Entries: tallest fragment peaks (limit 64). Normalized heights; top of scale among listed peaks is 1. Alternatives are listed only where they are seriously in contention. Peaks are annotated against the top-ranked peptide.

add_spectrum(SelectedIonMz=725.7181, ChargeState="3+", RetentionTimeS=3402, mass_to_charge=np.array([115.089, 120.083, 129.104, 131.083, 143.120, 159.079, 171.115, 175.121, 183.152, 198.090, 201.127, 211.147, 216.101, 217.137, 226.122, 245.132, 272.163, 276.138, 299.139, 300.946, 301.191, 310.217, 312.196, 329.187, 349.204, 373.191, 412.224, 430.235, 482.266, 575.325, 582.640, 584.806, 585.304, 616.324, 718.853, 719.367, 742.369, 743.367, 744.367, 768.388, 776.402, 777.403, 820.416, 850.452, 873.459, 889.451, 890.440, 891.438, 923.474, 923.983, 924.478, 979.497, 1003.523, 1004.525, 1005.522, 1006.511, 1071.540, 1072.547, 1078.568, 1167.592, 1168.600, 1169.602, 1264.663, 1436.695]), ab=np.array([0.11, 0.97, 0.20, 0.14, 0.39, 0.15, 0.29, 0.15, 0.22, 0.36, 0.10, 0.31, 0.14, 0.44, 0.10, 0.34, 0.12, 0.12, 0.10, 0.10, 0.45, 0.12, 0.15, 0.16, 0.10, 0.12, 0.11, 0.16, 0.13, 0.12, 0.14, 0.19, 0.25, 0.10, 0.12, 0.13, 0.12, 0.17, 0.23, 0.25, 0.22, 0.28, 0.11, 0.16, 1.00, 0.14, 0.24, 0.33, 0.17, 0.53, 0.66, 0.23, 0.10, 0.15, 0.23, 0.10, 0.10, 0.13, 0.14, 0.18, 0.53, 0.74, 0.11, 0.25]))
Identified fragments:
ion	m/z
y5	575.325
y7 +FQ	850.452
y8 +E	979.497
y9 +V	1078.568
y12 +GDW	1436.695
y12²⁺	718.853
y13²⁺ +V	768.388
y15²⁺ +PL	873.459
y16²⁺ +T	923.983
b2 +AS	159.079
b3 +G	216.101
b4 +I	329.187
b5 +T	430.235
y1-H2O	129.104
b3-H2O	198.090
b5-H2O	412.224
b19-NH3²⁺	1006.511
a2	131.083
a4	301.191
GIT internal	272.163
PLV internal	310.217
ITP internal	312.196
PLVGD internal	482.266
imm F	120.083
y16²⁺ M+1	924.478
Call: ASGITPLVGDWVEFQADNKK
Estimated confidence: 0.99
Formula: C98H151N25O31
Monoisotopic mass: 2174.1008 Da
Precursor error: +14.6 ppm
Intensity explained: 46%
Order not fixed by the main ion series: A1-S2, P6-L7, G9-W11, F14-Q15, A16-K20

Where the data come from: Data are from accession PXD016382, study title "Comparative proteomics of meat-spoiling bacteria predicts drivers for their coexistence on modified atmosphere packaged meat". Sample conditions: material: bacterial cells; medium: meat simulation medium; time: exponential growth phase. Proteins were cut into peptides with trypsin. How were the spectra acquired? On Q Exactive HF-X, using HCD.